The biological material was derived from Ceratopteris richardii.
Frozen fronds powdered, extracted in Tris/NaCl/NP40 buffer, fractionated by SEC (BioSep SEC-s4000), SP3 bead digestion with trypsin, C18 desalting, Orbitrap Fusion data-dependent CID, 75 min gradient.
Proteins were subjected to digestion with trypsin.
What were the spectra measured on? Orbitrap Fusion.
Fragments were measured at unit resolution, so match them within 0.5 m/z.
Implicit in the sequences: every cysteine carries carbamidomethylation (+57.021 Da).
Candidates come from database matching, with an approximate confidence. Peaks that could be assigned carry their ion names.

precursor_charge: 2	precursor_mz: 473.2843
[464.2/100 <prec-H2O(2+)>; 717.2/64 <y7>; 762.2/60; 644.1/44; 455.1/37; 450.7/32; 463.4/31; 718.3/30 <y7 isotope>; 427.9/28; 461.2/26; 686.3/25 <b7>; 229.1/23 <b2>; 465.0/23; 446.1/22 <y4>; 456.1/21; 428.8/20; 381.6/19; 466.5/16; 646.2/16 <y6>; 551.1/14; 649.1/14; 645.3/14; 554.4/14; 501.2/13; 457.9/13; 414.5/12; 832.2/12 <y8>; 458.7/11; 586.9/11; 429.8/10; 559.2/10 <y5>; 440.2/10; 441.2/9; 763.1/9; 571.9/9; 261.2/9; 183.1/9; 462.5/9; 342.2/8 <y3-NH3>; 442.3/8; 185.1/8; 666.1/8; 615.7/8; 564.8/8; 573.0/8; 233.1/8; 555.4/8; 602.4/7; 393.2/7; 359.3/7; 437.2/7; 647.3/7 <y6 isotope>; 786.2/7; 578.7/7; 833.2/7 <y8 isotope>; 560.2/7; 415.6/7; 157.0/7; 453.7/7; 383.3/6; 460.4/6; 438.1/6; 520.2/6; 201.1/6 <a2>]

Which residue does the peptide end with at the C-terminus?
K, lysine.

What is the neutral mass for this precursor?
With 1.00728 as the proton mass, (m/z − 1.00728) × 2 = 944.554 Da.

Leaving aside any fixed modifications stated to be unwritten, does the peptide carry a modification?
Modifications to report: none.

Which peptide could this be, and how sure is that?
LDASLSVLK, probability 0.99